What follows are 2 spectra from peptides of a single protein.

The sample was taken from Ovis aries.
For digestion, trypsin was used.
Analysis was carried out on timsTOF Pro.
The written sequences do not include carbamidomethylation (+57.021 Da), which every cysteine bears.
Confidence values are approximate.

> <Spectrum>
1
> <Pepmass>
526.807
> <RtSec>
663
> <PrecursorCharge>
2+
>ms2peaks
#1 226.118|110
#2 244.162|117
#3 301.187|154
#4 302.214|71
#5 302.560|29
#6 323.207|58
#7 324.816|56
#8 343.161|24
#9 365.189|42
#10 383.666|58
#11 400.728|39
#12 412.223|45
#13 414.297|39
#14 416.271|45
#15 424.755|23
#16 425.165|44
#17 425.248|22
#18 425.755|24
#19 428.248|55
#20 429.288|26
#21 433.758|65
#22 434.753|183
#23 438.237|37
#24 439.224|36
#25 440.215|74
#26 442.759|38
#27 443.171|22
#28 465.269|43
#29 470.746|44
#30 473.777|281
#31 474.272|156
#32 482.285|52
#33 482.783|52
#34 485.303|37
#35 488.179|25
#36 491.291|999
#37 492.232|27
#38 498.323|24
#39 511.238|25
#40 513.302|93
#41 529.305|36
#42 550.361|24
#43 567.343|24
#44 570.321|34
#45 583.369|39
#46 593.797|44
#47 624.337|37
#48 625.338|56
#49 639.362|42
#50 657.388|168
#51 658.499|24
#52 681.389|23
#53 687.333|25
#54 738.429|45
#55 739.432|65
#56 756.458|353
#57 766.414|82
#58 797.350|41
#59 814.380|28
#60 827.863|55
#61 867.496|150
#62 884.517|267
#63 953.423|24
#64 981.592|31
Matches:
#1 APQVDIKGPK, 99%
Assignments: internal PQ (226.12) | y2 (244.16) | y3 (301.19) | internal QVD (343.16) | y4 (429.29) | y8-H2O 2+ (433.76) | internal PQVD (440.22) | y8 2+ (442.76) | y9-H2O 2+ (482.29) | y9-NH3 2+ (482.78) | y9 2+ (491.29) | b6 (624.34) | y6 (657.39) | internal PQVDIK (681.39) | y7-NH3 (739.43) | y7 (756.46) | y8-NH3 (867.50) | y8 (884.52) | y9 (981.59)

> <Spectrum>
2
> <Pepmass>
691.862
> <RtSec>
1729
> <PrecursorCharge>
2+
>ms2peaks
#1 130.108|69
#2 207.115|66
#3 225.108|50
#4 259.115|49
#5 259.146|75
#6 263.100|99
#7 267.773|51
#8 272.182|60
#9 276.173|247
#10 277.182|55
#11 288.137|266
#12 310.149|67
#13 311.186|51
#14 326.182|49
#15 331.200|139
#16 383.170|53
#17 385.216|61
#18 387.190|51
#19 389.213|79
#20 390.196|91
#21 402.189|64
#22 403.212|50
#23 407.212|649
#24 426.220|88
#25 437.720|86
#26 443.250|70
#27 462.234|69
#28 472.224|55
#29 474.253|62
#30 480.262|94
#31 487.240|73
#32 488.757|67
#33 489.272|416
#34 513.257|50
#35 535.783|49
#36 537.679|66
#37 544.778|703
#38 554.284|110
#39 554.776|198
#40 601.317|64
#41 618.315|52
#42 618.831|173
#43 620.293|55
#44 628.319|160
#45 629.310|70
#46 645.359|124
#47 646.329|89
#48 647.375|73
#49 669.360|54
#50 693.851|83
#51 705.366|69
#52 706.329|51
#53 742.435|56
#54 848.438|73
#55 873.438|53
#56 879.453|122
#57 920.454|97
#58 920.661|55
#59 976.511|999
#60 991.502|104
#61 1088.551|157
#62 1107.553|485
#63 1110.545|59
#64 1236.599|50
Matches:
#1 FKMPSFGVSAPSK, 99%
Assignments: b2-NH3 (259.15) | b2 (276.17) | y3 (331.20) | y4-NH3 (385.22) | b3 (407.21) | b4-NH3 (487.24) | y10 2+ (488.76) | y5 (489.27) | y11 2+ (554.28) | y12 2+ (618.32) | y7-NH3 (628.32) | y7 (645.36) | y9 (879.45) | y10 (976.51) | y11 (1107.55) | b12 (1236.60)

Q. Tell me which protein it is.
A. PDZ domain-containing protein (JEQ12_008109, A0A835ZS56).